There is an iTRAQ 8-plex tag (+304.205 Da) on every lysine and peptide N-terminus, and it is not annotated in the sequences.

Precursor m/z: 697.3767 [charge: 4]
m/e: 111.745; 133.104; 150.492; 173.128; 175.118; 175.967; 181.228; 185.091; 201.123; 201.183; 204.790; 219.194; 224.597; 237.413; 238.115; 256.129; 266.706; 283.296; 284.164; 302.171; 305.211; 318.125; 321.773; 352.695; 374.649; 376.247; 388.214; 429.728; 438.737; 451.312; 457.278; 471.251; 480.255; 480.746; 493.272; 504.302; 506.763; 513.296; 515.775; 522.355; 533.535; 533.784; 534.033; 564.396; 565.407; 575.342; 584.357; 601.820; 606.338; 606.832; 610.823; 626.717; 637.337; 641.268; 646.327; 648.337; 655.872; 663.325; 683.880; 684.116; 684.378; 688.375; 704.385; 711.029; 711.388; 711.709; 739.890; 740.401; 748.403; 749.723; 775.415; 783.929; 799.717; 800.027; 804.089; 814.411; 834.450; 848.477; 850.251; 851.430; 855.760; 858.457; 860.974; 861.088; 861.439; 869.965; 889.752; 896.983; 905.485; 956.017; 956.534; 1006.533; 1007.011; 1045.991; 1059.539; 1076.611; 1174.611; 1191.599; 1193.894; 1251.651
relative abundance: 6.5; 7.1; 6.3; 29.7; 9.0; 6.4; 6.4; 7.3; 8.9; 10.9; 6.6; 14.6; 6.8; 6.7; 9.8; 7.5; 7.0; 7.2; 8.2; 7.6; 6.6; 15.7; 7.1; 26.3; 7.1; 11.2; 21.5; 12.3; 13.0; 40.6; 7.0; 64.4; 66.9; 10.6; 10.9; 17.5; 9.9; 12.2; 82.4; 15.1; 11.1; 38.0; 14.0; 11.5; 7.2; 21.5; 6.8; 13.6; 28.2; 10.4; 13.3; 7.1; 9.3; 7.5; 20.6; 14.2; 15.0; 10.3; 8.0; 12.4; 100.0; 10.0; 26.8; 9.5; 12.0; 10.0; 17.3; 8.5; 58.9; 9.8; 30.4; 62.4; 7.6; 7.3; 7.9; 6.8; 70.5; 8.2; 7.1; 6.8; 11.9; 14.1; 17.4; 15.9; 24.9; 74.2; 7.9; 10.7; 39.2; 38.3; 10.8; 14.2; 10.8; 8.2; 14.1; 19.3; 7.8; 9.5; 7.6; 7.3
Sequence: AQAEATTAATAQGVADREAFAK (confidence 0.99)
Modified residues: only the fixed ones
Molecular formula: C105[13C]14H196N34[15N]2O40
Precursor mass error: -1.5 ppm
Source protein: 60S ribosomal protein L7 (PTTT1_LOCUS23247, A0A8J9T5X0)
Protein's organism: Phaeodactylum tricornutum
Observed mass: 2785.478 Da
Residues the ladder does not order: A15-D16, R17-A19
Peak annotations: cleaved tag = 305.211, b1 = 376.247, y1 = 451.312, b2 = 504.302, y6++ = 513.296, y2 = 522.355, b3 = 575.342, y8++ = 606.338, y9++ = 655.872, y10++ = 684.378, b4 = 704.385, y11-NH3++ = 739.890, y11++ = 748.403, b5 = 775.415, y12++ = 783.929, y13++ = 834.450, b6-H2O = 858.457, y14-H2O++ = 860.974, y14-NH3++ = 861.439, y14++ = 869.965, y15-NH3++ = 896.983, y15++ = 905.485, y16++ = 956.017, y17++ = 1006.533, b19++ = 1059.539

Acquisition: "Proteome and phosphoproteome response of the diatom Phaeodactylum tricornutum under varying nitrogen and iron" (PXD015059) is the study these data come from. The sample comes from Phaeodactylum tricornutum. Conditions of this sample: material: cells. Proteins were cut into peptides with trypsin. What were the spectra measured on? LTQ Orbitrap Velos.